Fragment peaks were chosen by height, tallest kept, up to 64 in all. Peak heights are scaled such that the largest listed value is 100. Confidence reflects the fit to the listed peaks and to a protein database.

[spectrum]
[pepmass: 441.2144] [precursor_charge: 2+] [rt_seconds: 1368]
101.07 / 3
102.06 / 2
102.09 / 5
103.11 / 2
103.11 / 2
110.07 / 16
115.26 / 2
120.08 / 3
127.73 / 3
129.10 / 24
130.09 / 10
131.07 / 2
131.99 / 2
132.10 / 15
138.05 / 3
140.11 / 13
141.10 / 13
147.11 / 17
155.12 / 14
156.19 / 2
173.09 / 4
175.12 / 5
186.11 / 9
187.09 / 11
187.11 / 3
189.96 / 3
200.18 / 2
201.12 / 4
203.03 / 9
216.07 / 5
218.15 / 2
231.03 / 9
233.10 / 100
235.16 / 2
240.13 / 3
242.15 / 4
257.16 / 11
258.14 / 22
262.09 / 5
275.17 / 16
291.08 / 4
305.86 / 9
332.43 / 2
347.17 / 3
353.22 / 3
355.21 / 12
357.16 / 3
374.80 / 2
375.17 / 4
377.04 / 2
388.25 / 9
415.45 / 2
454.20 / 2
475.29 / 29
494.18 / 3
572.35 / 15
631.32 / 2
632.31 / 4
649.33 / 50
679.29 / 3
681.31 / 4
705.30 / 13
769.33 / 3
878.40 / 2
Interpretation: TMNM(ox)IQK
Chance of being right: 99%
Mods: oxidation on M4; Elemental formula: C35H64N10O12S2; Calculated monoisotopic mass: 880.4147 Da; Matched intensity: 50%; Bonds covered: 4 of 6; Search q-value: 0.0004; Protein match: Spindle and kinetochore-associated protein 2 (SKA2, Q8WVK7); Location: 85-91; Taxon: Homo sapiens; Observed mass: 880.414 Da; Order taken from the database: T1-M2, N3-M4
Interpreted peaks: [(147.11, "y1"), (275.17, "y2"), (388.25, "y3"), (649.33, "y5"), (233.10, "b2"), (494.18, "b4"), (129.10, "y1-H2O"), (130.09, "y1-NH3"), (257.16, "y2-H2O"), (258.14, "y2-NH3"), (632.31, "y5-NH3"), (242.15, "int(IQ)"), (262.09, "int(NM(ox))"), (375.17, "int(NM(ox)I)"), (101.07, "imm. Q")]

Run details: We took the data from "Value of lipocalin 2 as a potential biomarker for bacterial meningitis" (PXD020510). Organism: Homo sapiens. Sample details: material: cerebrospinal fluid. The peptides come from proteins digested with trypsin. The data come from Q Exactive HF.